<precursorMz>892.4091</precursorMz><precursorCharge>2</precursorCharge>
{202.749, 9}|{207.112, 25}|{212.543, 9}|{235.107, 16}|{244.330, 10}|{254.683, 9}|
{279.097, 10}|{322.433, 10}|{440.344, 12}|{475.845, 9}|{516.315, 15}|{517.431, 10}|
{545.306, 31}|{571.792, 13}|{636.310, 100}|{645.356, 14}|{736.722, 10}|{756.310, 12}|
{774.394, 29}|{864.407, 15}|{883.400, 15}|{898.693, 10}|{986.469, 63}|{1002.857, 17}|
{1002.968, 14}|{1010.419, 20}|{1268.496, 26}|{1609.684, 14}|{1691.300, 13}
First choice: AYYDERPDEELVER
Confidence: 99%
Molecular formula: C77H114N20O29; Precursor error: -1.4 ppm; Bond coverage: 8 of 13; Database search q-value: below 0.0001; Source protein: Alpha-amylase family protein (CT0304, Q8KFM2); Position in protein: 702-715; Organism: Chlorobaculum tepidum; Neutral mass: 1782.804 Da; Order taken from the database: A1-Y2, Y3-D4, P7-D8, L11-E13
Explained peaks: 516.32 is y4 | 645.36 is y5 | 774.39 is y6 | 986.47 is y8 | 571.79 is y9(2+) | 636.31 is y10(2+) | 235.11 is b2 | 1010.42 is b8 | 1268.50 is b10 | 1609.68 is b13 | 207.11 is a2 | 883.40 is prec-18(2+) | 279.10 is int(YD)

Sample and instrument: The sample analysed here came from Chlorobaculum tepidum TLS. Conditions of this sample: material: whole cell lysate; time: 40 hours post incubation. The proteins were cleaved with trypsin. Ions fragmented via HCD.